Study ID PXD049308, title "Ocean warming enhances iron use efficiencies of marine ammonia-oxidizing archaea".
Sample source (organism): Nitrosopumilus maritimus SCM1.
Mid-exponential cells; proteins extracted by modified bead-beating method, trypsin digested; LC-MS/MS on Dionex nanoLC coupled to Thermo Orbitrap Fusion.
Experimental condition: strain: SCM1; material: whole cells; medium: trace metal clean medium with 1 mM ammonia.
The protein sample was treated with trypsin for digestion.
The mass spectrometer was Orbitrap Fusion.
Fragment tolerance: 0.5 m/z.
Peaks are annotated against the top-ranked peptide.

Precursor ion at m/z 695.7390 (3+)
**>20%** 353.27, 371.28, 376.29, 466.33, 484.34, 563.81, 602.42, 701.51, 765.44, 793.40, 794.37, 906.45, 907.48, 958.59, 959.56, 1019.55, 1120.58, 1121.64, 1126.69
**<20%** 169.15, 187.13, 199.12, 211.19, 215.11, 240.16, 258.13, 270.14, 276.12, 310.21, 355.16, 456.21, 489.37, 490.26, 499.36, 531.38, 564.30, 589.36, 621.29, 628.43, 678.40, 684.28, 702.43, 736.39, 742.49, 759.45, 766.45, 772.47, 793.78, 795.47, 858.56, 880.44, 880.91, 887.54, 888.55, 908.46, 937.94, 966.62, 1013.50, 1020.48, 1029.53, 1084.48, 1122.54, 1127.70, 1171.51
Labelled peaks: b18++ 906.45; y9 958.59; y11 1126.69; y6 701.51; y5 602.42; y11++ 563.81; y3 376.29; y8 887.54; b2 215.11; y4 489.37; a2 187.13; y2-NH3 258.13; y7 772.47; y10 1029.53; b8 858.56; b15++ or b7-NH3 742.49; b5 589.36; b7 759.45
Rank 1: LTFQVIGVTPAADAVLITQK, 99%
Modifications: none; Chemical formula: C96H161N23O28; Monoisotopic mass: 2084.1881 Da; Precursor mass error: +3.4 ppm; Intensity explained: 30%; Backbone bonds with an ion: 14 of 19; From protein: AAA family ATPase, CDC48 subfamily (Nmar_0101, A9A140); Residues: 137-156; Protein's organism: Nitrosopumilus maritimus; Order not fixed by the main ion series: L1-T2, F3-V5, I6-G7, Q19-K20